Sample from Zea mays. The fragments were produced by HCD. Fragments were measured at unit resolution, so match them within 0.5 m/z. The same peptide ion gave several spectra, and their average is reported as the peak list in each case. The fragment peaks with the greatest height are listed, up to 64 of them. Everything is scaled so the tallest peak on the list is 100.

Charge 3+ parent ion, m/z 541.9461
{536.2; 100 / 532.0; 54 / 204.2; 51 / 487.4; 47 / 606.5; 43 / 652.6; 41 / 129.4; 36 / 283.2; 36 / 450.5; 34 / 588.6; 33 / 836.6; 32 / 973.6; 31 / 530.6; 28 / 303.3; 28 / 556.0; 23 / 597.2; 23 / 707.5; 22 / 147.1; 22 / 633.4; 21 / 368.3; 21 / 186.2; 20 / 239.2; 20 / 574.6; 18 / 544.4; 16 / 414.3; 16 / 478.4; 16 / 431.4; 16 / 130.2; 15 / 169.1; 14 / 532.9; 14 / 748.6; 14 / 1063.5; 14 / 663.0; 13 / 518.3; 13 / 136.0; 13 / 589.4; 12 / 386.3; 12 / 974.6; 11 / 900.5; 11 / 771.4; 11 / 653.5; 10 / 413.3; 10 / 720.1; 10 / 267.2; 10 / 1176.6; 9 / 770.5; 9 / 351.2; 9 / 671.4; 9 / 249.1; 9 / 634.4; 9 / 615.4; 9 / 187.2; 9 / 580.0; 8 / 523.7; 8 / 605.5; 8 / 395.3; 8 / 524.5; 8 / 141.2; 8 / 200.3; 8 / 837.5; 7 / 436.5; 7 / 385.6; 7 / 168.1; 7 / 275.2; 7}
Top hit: QGNITHHEYIQVGK
Conf.: high
Chemical formula: C71H110N22O22; Intensity explained: 71%; Residues whose order the peaks leave open: none
Identified fragments:
mz,ion
130.2,y1-NH3
136.0,Imm-Y
147.1,y1
168.1,b2-H2O
169.1,b2-NH3
186.2,b2
204.2,y2
283.2,b3-NH3
303.3,y3
385.6,b7-H2O++
413.3,b4
414.3,y4-NH3
431.4,y4
450.5,b8-H2O++
478.4,y8-H2O++
487.4,y8++
532.0,b9-H2O++
536.2,prec-H2O+++
544.4,y5
556.0,y9++
588.6,b10-H2O++
606.5,y10++
633.4,b6-H2O
652.6,b11-H2O++
663.0,y11++
707.5,y6
720.1,y12++
748.6,y13++
770.5,b7-H2O
771.4,b7-NH3
836.6,y7
837.5,y7 isotope
973.6,y8
974.6,y8 isotope
1063.5,b9-NH3
1176.6,b10-NH3